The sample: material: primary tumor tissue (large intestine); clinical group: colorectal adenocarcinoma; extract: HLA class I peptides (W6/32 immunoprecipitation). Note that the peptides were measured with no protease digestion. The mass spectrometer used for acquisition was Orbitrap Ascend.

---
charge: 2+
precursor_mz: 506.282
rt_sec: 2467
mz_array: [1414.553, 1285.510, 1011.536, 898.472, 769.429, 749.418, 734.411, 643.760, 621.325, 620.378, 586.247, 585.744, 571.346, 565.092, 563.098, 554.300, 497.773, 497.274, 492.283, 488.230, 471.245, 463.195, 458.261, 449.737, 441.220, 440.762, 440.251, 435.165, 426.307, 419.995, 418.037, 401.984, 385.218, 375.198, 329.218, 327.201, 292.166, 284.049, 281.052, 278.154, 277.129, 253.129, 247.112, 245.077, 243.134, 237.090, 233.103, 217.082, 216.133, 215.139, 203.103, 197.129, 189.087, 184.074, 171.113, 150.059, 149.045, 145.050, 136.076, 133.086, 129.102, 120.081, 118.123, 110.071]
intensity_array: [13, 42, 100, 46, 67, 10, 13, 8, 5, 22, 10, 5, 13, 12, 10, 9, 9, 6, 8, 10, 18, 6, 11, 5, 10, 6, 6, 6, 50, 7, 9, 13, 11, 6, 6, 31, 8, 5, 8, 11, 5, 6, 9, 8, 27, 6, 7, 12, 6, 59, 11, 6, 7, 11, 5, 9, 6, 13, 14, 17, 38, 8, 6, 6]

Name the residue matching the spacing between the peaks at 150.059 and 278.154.
The interval measures 128.095 and matches lysine (K), residue mass 128.095.

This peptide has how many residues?
Its length is 8 residues.

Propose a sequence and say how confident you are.
1. IESKIYKM | high, 99%

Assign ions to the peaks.
- y1 +M, 150.06
- y2 +K, 278.15
- y3 +Y, 441.22
- y4 +I, 554.30
- y6 +SK, 769.43
- y6(2+), 385.22
- y7 +E, 898.47
- y7(2+), 449.74
- b2 +IE, 243.13
- b4 +SK, 458.26
- b5 +I, 571.35
- b6 +Y, 734.41
- b4-H2O, 440.25
- a2, 215.14
- precursor-H2O(2+), 497.27
- precursor-NH3(2+), 497.77
- internal SKI, 329.22
- internal SKIY, 492.28
- immonium Y, 136.08

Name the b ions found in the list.
b2, b4, b5 and b6.

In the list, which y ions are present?
y1, y2, y3, y4, y6 and y7.

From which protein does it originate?
Casein kinase I isoform delta (CSNK1D, P48730), residues 51 to 58.